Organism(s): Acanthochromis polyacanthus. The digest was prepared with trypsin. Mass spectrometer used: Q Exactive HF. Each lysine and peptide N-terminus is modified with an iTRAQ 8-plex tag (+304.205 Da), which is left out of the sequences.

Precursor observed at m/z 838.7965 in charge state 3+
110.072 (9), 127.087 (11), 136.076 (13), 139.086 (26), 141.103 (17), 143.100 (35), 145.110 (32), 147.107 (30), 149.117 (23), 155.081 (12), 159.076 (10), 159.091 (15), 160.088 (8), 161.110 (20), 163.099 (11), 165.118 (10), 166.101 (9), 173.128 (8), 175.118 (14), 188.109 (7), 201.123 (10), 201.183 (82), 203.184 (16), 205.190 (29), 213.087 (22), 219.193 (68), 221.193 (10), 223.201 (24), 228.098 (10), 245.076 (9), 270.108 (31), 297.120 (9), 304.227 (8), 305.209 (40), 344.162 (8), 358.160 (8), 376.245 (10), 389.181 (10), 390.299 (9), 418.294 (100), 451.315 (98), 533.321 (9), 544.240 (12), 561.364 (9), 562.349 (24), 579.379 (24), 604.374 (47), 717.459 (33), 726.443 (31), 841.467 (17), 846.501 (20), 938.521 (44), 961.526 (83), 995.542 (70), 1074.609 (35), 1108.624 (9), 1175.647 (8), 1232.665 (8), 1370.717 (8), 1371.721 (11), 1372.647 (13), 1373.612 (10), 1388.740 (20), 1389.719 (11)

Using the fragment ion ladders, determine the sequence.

For the precursor at m/z 838.7965 in charge state 3+, the neutral mass is 2513.368 Da.

The y-ion series, read from the C-terminus, with a start of 19.018 (water plus a proton):
y1 451.315: +432.297 = K(+304.21)
y2 579.379: +128.064 = Q
y3 726.443: +147.064 = F
y4 841.467: +115.024 = D
y5 938.521: +97.054 = P
y6 995.542: +57.021 = G
y7 1108.624: +113.082 = L/I
Step from the final y ion to the whole peptide (MH+): 1405.75 = a gap, left open

b series | from N-terminus | start H+ (1.007):
b1 418.294: +417.287 = L/I with the terminal +304.21
b2 604.374: +186.080 = W
b3 717.459: +113.085 = L/I
b4 846.501: +129.042 = E
b5 961.526: +115.025 = D
b6 1074.609: +113.083 = L/I
b7 1175.647: +101.038 = T
b8 1232.665: +57.018 = G

Given the precursor mass, the b ion at 1232.665 and the y ion at 1108.624 break bonds that are 174.09 apart: a gap, left open

Putting the steps together: LWLEDLTG[174.09]LGPDFQK. This is not a full sequence. L = Leu or Ile.

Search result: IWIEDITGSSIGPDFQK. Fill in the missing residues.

The gap of 174.09 is SS, calculated 174.064.
The peptide's calculated mass is 2513.363 Da.

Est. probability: 99%
Fragment matches: 127.087 -> int. GP-CO, 155.081 -> int. GP, 159.076 -> int. TG, 159.091 -> immonium W, 173.128 -> int. SI-CO, 201.123 -> int. SI, 213.087 -> int. PD, 245.076 -> int. ED, 270.108 -> int. GPD, 305.209 -> whole tag, 358.160 -> int. IED, 390.299 -> a1, 418.294 -> b1, 451.315 -> y1, 544.240 -> int. WIED, 561.364 -> y2-H2O, 562.349 -> y2-NH3, 579.379 -> y2, 604.374 -> b2, 717.459 -> b3, 726.443 -> y3, 841.467 -> y4, 846.501 -> b4, 938.521 -> y5, 961.526 -> b5, 995.542 -> y6, 1074.609 -> b6, 1108.624 -> y7, 1175.647 -> b7, 1232.665 -> b8, 1388.740 -> b10-H2O